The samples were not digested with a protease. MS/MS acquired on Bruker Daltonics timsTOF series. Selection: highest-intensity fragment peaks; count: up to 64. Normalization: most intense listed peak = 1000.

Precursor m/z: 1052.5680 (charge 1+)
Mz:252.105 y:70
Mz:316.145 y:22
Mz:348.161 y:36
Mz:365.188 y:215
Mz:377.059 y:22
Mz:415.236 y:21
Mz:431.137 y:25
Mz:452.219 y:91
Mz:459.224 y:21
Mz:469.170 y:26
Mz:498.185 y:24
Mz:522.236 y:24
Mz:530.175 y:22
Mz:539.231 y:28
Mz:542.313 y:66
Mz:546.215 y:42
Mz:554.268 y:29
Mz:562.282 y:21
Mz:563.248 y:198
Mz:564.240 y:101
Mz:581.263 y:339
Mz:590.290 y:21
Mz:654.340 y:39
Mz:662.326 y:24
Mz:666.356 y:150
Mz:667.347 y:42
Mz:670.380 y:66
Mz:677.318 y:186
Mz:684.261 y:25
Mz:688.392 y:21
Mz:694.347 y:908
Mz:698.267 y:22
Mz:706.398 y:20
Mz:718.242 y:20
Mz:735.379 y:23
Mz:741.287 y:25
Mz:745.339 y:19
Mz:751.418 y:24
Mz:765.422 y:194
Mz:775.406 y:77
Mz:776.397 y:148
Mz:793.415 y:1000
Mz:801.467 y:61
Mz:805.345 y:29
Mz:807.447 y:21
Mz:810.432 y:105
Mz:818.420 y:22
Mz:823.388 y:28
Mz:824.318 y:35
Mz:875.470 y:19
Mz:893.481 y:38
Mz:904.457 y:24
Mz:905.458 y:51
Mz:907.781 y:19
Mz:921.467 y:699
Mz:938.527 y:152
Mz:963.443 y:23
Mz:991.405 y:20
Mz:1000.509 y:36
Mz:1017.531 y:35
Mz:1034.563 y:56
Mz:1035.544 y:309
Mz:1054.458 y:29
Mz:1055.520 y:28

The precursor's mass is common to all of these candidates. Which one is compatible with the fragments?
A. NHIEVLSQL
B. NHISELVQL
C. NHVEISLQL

B, which is NHISELVQL. Matched fragment ions of the b and y series: 8 for A, 10 for B and 5 for C.

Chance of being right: 99%
Annotation:
688.392  y6
801.467  y7
938.527  y8
252.105  b2
365.188  b3
452.219  b4
581.263  b5
694.347  b6
793.415  b7
921.467  b8
670.380  y6-H2O
563.248  b5-H2O
564.240  b5-NH3
677.318  b6-NH3
775.406  b7-H2O
776.397  b7-NH3
904.457  b8-NH3
666.356  a6
765.422  a7
893.481  a8
1034.563  precursor-H2O
1035.544  precursor-NH3